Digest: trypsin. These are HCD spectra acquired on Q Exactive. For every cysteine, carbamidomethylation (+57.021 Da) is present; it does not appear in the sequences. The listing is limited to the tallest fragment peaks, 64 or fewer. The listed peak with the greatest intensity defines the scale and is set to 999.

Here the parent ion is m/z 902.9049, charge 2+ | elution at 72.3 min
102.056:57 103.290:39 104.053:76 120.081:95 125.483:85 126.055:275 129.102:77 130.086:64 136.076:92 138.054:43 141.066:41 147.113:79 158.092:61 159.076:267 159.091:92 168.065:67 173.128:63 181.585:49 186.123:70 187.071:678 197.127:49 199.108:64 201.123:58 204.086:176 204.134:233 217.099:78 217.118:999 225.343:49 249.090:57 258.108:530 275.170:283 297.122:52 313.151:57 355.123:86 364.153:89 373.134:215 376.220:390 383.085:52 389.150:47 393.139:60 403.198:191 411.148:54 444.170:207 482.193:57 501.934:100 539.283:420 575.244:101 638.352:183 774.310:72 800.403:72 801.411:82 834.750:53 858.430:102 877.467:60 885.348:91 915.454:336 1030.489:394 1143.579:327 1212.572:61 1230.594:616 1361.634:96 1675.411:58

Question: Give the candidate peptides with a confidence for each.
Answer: GEADAMSLDGGYVYTAGK (prob. 0.99)

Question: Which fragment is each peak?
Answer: 187.071 (b2), 1230.594 (y12), 258.108 (b3), 539.283 (y5), 1030.489 (y10), 376.220 (y4), 915.454 (y9), 1143.579 (y11), 275.170 (y3), 159.076 (a2), 204.134 (y2), 373.134 (b4), 444.170 (b5), 403.198 (AMSL internal), 638.352 (y6), 858.430 (y8), 1361.634 (y13), 136.076 (Imm-Y), 355.123 (b4-H2O), 801.411 (y7), 147.113 (y1), 129.102 (y1-H2O), 104.053 (Imm-M), 186.123 (y2-H2O), 130.086 (y1-NH3), 173.128 (SL-CO internal), 1212.572 (y12-H2O), 393.139 (DGGY internal), 201.123 (SL internal), 102.056 (Imm-E), 389.150 (ADAM internal)

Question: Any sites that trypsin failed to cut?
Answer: None were missed.

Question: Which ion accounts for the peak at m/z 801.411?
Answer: m/z: 801.411 | Ion: y7 | Description: the last 7 residues (YVYTAGK), charge 1+